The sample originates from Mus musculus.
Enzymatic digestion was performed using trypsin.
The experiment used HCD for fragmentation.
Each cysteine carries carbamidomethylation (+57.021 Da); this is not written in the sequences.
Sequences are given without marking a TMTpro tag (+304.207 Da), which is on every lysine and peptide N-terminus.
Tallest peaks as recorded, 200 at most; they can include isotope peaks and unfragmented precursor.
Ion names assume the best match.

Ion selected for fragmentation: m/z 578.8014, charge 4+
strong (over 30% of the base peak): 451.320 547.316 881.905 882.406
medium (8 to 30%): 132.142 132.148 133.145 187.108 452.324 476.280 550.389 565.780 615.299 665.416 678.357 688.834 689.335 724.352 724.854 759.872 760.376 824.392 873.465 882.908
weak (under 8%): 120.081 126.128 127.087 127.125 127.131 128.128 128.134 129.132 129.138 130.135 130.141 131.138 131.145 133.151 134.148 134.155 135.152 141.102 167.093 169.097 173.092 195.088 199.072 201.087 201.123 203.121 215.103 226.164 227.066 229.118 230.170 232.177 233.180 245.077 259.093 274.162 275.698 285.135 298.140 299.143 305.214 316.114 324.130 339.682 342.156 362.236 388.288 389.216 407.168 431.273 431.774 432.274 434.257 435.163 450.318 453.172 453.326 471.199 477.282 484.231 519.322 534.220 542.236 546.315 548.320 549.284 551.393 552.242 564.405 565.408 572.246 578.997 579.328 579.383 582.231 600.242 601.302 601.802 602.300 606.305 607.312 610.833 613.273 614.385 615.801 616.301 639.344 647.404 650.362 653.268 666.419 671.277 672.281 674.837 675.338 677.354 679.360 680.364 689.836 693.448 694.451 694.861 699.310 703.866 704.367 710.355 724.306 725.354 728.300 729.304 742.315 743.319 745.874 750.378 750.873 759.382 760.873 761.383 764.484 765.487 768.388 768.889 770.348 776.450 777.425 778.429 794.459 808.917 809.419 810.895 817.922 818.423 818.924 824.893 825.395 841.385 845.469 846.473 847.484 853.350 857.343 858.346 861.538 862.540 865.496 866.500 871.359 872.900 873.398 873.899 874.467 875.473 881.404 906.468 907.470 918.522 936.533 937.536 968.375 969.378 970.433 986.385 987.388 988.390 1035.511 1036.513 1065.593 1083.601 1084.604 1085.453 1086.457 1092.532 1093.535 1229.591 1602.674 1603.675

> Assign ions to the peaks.
451.320: y1 +K; 226.164: y1^2+; 550.389: y2 +V; 275.698: y2^2+; 665.416: y3 +D; 794.459: y4 +E; 865.496: y5 +A; 936.533: y6 +A; 1083.601: y7 +F; 610.833: y8^2+ +H; 639.344: y9^2+ +G; 703.866: y10^2+ +E; 768.388: y11^2+ +E; 817.922: y12^2+ +V; 362.236: b1 +G; 476.280: b2 +N; 547.316: b3 +A; 678.357: b4 +M; 777.425: b5 +V; 906.468: b6 +E; 1035.511: b7 +E; 1092.532: b8 +G; 1229.591: b9 +H; 615.299: b9^2+; 688.834: b10^2+ +F; 724.352: b11^2+ +A; 759.872: b12^2+ +A; 824.392: b13^2+ +E; 881.905: b14^2+ +D; 647.404: y3-H2O; 776.450: y4-H2O; 389.216: y4-NH3^2+; 918.522: y6-H2O; 1065.593: y7-H2O; 694.861: y10-H2O^2+; 759.382: y11-H2O^2+; 808.917: y12-H2O^2+; 872.900: b14-H2O^2+; 519.322: a3; 650.362: a4; 167.093: internal-GH-CO; 173.092: internal-AE-CO; 187.108: internal-DV-CO; 195.088: internal-GH; 201.087: internal-AE; 201.123: internal-VE-CO; 215.103: internal-DV; 227.066: internal-ED-H2O; 229.118: internal-VE; 245.077: internal-ED; 259.093: internal-EE; 285.135: internal-HF; 316.114: internal-EEG; 324.130: internal-EGH; 342.156: internal-GHF; 453.172: internal-EEGH; 471.199: internal-EGHF; 120.081: Imm-F; 305.214: whole tag; 126.128: reporter; 127.125: reporter; 127.131: reporter; 128.128: reporter; 128.134: reporter; 129.132: reporter; 129.138: reporter; 130.135: reporter; 130.141: reporter; 131.138: reporter; 131.145: reporter; 132.142: reporter; 132.148: reporter; 133.145: reporter; 133.151: reporter; 134.148: reporter; 134.155: reporter; 135.152: reporter; 452.324: y1 isotope; 453.326: y1 2nd isotope; 477.282: b2 isotope; 548.320: b3 isotope; 551.393: y2 isotope; 615.801: b9^2+ isotope; 616.301: b9^2+ 2nd isotope; 666.419: y3 isotope; 679.360: b4 isotope; 680.364: b4 2nd isotope; 689.335: b10^2+ isotope; 689.836: b10^2+ 2nd isotope; 704.367: y10^2+ isotope; 724.854: b11^2+ isotope; 725.354: b11^2+ 2nd isotope; 760.376: b12^2+ isotope; 760.873: b12^2+ 2nd isotope; 768.889: y11^2+ isotope; 778.429: b5 isotope; 809.419: y12-H2O^2+ isotope; 818.423: y12^2+ isotope; 818.924: y12^2+ 2nd isotope; 824.893: b13^2+ isotope; 825.395: b13^2+ 2nd isotope; 866.500: y5 isotope; 873.398: b14-H2O^2+ isotope; 873.899: b14-H2O^2+ 2nd isotope; 882.406: b14^2+ isotope; 882.908: b14^2+ 2nd isotope; 907.470: b6 isotope; 937.536: y6 isotope; 1036.513: b7 isotope; 1084.604: y7 isotope; 1093.535: b8 isotope

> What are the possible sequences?
GNAMVEEGHFAAEDVK (99%)